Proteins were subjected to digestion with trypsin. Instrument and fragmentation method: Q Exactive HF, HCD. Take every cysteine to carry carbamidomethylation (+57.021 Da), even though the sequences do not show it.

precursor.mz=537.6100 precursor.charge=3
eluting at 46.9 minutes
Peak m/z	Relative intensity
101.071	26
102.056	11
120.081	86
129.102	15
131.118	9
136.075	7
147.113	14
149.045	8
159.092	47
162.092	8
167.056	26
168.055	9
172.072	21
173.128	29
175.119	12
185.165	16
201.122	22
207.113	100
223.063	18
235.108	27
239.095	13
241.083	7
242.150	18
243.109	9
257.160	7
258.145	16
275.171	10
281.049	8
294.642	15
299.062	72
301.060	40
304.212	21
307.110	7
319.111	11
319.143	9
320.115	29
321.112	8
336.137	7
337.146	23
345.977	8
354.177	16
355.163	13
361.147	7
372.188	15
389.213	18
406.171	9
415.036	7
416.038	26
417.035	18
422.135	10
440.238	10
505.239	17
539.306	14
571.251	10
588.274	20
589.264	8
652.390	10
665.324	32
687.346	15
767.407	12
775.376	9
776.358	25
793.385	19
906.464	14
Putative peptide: SFGNVTVLQEFNQK (0.99)
Molecular formula: C72H111N19O23
Theoretical neutral mass: 1609.8100 Da
Error: -1.1 ppm
Explained intensity: 43%
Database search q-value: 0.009
Observed mass: 1609.808 Da
Peak identities:
- 101.071: imm. Q
- 102.056: imm. E
- 120.081: imm. F
- 129.102: y1-H2O
- 147.113: y1
- 207.113: a2
- 235.108: b2
- 257.160: y2-H2O
- 258.145: y2-NH3
- 275.171: y2
- 372.188: y3-NH3
- 389.213: y3
- 406.171: b4
- 505.239: b5
- 588.274: b6-H2O
- 589.264: b6-NH3
- 665.324: y5
- 687.346: b7-H2O
- 775.376: y6-H2O
- 776.358: y6-NH3
- 793.385: y6
- 906.464: y7